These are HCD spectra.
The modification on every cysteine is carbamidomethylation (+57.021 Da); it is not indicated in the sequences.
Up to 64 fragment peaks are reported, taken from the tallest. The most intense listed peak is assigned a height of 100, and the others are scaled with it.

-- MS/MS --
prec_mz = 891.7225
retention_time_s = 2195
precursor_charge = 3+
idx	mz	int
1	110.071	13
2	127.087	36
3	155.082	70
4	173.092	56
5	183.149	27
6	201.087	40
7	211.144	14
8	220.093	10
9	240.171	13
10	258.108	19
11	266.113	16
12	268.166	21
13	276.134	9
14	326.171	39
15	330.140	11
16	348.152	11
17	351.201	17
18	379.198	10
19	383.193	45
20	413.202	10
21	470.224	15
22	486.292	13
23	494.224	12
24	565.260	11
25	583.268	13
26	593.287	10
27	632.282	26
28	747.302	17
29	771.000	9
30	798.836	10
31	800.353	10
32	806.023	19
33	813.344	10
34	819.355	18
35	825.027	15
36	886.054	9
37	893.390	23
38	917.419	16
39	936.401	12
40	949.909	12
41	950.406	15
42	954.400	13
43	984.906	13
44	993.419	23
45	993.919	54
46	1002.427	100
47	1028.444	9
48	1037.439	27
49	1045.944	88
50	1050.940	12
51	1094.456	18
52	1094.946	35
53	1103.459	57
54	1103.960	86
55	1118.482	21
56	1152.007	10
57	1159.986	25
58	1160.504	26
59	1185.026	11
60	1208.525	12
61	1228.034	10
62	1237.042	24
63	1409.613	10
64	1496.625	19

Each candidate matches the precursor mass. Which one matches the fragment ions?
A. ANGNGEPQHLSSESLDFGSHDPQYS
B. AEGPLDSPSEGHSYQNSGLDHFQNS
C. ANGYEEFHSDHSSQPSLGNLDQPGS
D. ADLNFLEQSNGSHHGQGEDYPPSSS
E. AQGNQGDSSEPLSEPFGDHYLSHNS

Answer: B, AEGPLDSPSEGHSYQNSGLDHFQNS. The b and y ions that match come to 2 for A, 17 for B, 0 for C, 0 for D and 2 for E.

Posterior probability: 99%
Fragment ions: y2 (220.093); y3 (348.152); y5 (632.282); y6 (747.302); y8 (917.419); y10 (1118.482); y12 (1409.613); y13 (1496.625); y18++ (1002.427); y19++ (1045.944); y20++ (1103.459); y21++ (1159.986); y22++ (1208.525); y22+++ (806.023); y23++ (1237.042); y23+++ (825.027); b2 (201.087); b3 (258.108); b6 (583.268); y3-H2O (330.140); y18-H2O++ (993.419); y18-NH3++ (993.919); y19-NH3++ (1037.439); y20-H2O++ (1094.456); y20-NH3++ (1094.946); y23-H2O++ (1228.034); b6-H2O (565.260); a2 (173.092); precursor-NH3+++ (886.054); internal-GP-CO (127.087); internal-GP (155.082); internal-PL-CO (183.149); internal-PL (211.144); internal-GPL (268.166); internal-FQ (276.134); internal-PLD (326.171); internal-GPLD (383.193); internal-PLDS (413.202); immonium H (110.071); y20++ isotope (1103.960)